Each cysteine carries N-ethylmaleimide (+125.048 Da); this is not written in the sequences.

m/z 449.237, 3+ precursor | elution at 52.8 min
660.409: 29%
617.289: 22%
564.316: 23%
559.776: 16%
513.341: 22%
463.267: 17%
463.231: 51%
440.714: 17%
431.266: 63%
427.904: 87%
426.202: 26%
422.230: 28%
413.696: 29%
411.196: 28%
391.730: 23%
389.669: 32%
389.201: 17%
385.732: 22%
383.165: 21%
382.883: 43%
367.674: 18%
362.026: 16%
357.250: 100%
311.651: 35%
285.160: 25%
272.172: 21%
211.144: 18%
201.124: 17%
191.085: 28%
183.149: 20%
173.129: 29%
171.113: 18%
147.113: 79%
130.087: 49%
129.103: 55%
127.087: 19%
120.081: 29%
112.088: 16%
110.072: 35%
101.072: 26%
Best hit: M(ox)ATTHQFGVPLK
Assignment confidence: 99%
PTMs: oxidation on M1 | Calculated mass: 1344.6860 Da | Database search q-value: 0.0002 | From protein: Rho GTPase-activating protein 68F (RhoGAP68F, Q9VTU3) | Position in protein: 268-279 | Species: Drosophila melanogaster
Annotation:
357.250	y3+
427.904	precursor-CH4SO+++
147.113	y1+
129.103	y1-H2O+
130.087	y1-NH3+
110.072	immonium H
660.409	y6+
120.081	immonium F
191.085	a2+
411.196	internal-ATTH
101.072	immonium Q
564.316	y10++
513.341	y5+
463.267	y8++

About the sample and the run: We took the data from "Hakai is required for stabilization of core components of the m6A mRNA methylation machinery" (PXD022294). Species sampled: Drosophila melanogaster. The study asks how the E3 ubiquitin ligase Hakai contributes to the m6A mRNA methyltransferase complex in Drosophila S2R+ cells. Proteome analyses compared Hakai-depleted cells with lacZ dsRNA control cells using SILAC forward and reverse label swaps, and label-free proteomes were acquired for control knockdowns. Conditions of this sample: strain: S2R+; material: cells; silac mix: Hakai knockdown (heavy) vs lacZ control knockdown (light), forward. Proteins were cut into peptides with trypsin. Acquired on Q Exactive Plus with HCD.